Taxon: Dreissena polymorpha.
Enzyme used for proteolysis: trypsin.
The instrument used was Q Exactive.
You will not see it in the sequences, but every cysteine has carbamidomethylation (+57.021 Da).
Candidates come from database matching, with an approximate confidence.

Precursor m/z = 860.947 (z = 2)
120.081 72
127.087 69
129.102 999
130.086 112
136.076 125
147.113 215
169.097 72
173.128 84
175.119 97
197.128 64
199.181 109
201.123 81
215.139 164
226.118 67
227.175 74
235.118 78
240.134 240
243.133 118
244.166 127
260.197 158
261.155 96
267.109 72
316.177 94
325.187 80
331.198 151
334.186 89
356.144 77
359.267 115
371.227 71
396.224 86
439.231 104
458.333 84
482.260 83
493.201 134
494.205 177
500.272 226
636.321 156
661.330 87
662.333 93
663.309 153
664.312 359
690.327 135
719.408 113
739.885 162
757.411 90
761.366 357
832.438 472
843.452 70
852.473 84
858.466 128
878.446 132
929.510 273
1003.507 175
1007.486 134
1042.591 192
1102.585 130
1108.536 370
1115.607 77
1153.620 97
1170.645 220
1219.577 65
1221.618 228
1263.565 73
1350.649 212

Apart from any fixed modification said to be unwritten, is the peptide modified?
No.

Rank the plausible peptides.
{"IEKELTEMCEVVIK": "99%"}

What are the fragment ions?
129.10 y1-18, 130.09 y1-17, 147.11 y1, 215.14 a2, 243.13 b2, 260.20 y2, 359.27 y3, 371.23 b3, 458.33 y4, 482.26 b4-18, 500.27 b4, 739.89 y12^2, 843.45 b7, 878.45 y7, 1007.49 y8, 1108.54 y9, 1221.62 y10, 1263.57 b10, 1350.65 y11
Likely also present: IGGGPGLQLATGNGVVSPK (2+, m/z 861.48): 244.17 y2, 331.20 y3, 439.23 b6, 858.47 y9, 929.51 y10, 1042.59 y11, 1170.65 y12